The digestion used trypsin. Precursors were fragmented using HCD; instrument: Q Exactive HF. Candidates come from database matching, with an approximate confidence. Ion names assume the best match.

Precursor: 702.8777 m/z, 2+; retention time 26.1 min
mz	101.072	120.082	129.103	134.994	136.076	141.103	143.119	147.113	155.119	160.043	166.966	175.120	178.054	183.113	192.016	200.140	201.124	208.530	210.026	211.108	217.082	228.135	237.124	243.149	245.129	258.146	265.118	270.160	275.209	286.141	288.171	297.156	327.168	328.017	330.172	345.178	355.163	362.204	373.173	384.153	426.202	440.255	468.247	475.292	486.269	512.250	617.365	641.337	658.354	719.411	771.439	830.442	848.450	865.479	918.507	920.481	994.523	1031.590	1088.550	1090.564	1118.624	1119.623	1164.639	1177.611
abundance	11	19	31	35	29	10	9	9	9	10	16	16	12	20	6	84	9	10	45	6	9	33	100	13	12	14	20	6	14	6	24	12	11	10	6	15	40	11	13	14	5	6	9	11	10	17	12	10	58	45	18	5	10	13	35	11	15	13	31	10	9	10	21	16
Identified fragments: {"147.113": "y1 +K", "362.204": "y3 +QS", "475.292": "y4 +I", "719.411": "y6 +PF", "848.450": "y7 +E", "1177.611": "y10 +SEL", "228.135": "b2 +NL", "129.103": "y1-H2O", "345.178": "y3-NH3", "830.442": "y7-H2O", "211.108": "b2-NH3", "297.156": "b3-H2O", "426.202": "b4-H2O", "200.140": "a2", "486.269": "int. PFIQ", "101.072": "Q immonium", "120.082": "F immonium"}
Peptide call: NLSELEPFIQSK
Confidence in the match: strong
Formula: C63H101N15O21
Monoisotopic mass: 1403.7296 Da
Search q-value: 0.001
Measured neutral mass: 1403.741 Da